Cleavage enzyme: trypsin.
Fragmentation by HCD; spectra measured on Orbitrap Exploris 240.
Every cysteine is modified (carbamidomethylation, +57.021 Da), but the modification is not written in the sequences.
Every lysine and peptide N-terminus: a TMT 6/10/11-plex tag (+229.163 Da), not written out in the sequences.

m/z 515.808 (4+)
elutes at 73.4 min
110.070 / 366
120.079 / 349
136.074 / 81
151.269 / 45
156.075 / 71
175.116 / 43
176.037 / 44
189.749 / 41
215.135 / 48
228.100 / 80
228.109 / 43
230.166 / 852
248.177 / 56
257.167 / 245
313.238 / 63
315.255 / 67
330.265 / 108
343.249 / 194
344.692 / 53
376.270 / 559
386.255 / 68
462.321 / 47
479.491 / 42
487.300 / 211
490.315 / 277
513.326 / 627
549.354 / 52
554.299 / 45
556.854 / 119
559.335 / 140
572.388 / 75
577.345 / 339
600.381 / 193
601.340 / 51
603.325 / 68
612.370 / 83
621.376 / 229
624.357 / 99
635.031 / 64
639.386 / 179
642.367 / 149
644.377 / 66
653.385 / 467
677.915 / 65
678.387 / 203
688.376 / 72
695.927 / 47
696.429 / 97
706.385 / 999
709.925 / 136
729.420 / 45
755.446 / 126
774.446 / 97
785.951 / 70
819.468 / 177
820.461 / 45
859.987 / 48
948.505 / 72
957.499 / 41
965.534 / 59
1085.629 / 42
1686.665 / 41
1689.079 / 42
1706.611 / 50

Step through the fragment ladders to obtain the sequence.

Precursor at m/z 515.808 and 4+, hence neutral mass 2059.203 Da.

y ladder, read from the C-terminal end, beginning with water plus a proton (19.018):
y1 376.270: +357.252 = K(+229.16)
y2 513.326: +137.056 = H
y3 642.367: +129.041 = E
y4 755.446: +113.079 = L/I
Delta mass, final y ion to intact peptide (MH+): 1304.76 = a gap that this step does not resolve

b series read N-terminus first; origin at a proton (1.007):
b1 343.249: +342.242 = L/I with the terminal +229.16
b2 490.315: +147.066 = F
b3 577.345: +87.030 = S
b4 706.385: +129.040 = E
b5 819.468: +113.083 = L/I
b6 948.505: +129.037 = E

b 948.505 plus y 755.446 differs from the neutral mass plus two protons by 357.27 = K(+229.16)

The sequence assigned to this spectrum is LFSEIEKLEHK, and its computed mass is 2059.229 Da. The masses do not tell L from I, so that choice is not read from the ladders.

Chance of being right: 99%
Fragment ions: 110.070 (H immonium); 120.079 (F immonium); 230.166 (intact tag); 257.167 (y2++); 315.255 (a1); 343.249 (b1); 376.270 (y1); 462.321 (a2); 487.300 (EK internal); 490.315 (b2); 513.326 (y2); 549.354 (a3); 556.854 (y5++); 559.335 (b3-H2O); 577.345 (b3); 600.381 (IEK internal); 612.370 (y6-H2O++); 621.376 (y6++); 624.357 (y3-H2O); 642.367 (y3); 644.377 (b7-H2O++); 653.385 (b7++); 677.915 (y7++); 678.387 (a4); 688.376 (b4-H2O); 706.385 (b4); 709.925 (b8++); 729.420 (EIEK internal); 755.446 (y4); 774.446 (b9++); 785.951 (y9++); 819.468 (b5); 948.505 (b6)